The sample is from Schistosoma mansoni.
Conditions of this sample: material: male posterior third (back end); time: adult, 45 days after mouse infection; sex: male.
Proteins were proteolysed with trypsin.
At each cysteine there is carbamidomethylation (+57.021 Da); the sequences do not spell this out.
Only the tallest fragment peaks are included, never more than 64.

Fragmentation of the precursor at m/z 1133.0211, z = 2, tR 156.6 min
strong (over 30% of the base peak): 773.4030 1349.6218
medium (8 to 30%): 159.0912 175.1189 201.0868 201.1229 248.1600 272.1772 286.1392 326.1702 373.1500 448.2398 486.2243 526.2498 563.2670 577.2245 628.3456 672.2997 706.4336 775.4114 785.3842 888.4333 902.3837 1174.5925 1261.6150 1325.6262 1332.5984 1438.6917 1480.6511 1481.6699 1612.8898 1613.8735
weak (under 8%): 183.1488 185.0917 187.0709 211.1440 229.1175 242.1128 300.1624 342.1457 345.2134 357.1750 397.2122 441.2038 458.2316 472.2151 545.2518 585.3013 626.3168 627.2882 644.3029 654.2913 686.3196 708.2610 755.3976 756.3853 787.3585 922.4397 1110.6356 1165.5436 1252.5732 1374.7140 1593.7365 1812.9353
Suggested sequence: AEVGEWIMPSNYDPIDAETK (very strong)
Modified residues: none
Theoretical neutral mass: 2264.0307 Da
Precursor mass error: -1.4 ppm
Explained intensity: 64%
Bonds covered: 13 of 19
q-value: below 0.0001
From protein: Reticulocalbin-3 (A0A3Q0KPD3)
Species: Schistosoma mansoni
Precursor neutral mass: 2264.028 Da
Residues the ladder does not order: A1-E2, V3-G4, N11-Y12, P14-I15, A17-E18, T19-K20
Assigned peaks: 159.0912: immonium W, 183.1488: PI-CO internal, 185.0917: PS internal, 187.0709: GE internal, 201.0868: b2, 201.1229: EV-CO internal, 211.1440: PI internal, 229.1175: EV internal, 248.1600: y2, 286.1392: EVG internal, 326.1702: DPI internal, 357.1750: b4, 373.1500: GEW internal, 448.2398: y4, 472.2151: VGEW internal, 486.2243: b5, 526.2498: PIDAE internal, 545.2518: y5-H2O, 563.2670: y5, 577.2245: PSNYD internal, 644.3029: a6, 654.2913: b6-H2O, 672.2997: b6, 755.3976: y7-H2O, 756.3853: y7-NH3, 773.4030: y7, 785.3842: b7, 888.4333: y8, 1165.5436: y10, 1252.5732: y11, 1332.5984: y12-NH3, 1349.6218: y12, 1480.6511: y13, 1593.7365: y14